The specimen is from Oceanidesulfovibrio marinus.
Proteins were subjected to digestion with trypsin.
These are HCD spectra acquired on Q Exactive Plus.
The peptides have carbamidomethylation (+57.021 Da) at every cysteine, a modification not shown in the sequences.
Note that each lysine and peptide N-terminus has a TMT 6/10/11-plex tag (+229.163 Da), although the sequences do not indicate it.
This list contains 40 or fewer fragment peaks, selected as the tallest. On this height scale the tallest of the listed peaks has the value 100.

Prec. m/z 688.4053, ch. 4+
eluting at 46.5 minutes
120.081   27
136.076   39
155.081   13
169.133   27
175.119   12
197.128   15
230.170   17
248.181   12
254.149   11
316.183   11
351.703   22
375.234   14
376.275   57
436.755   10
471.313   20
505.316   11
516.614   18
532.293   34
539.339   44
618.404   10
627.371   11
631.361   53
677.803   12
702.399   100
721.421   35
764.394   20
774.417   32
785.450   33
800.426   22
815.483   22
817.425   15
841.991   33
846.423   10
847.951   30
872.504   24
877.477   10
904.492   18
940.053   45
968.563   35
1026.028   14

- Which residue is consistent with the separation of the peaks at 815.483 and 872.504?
  The match is glycine (G): gap 57.021, residue mass 57.021.

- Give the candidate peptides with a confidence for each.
  SSGAVAIGPVLQGLNKPVNDLSR
Confidence in the match: 99%
Competing matches: none

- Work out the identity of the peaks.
  155.08 GP internal; 169.13 PV-CO internal; 175.12 y1; 197.13 PV internal; 230.17 tag ion; 254.15 GPV internal; 375.23 y3; 532.29 b4; 631.36 b5; 702.40 b6; 721.42 y11(2+); 785.45 y12(2+); 800.43 y7; 815.48 b7; 841.99 y13(2+); 872.50 b8; 940.05 y15(2+); 968.56 y16(2+)

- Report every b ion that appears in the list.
  b4, b5, b6, b7 and b8.

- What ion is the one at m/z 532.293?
  mz=532.293; ion=b4; description=the first 4 residues (SSGA), charge 1+

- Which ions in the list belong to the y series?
  y1, y3, y7, y11, y12, y13, y15 and y16.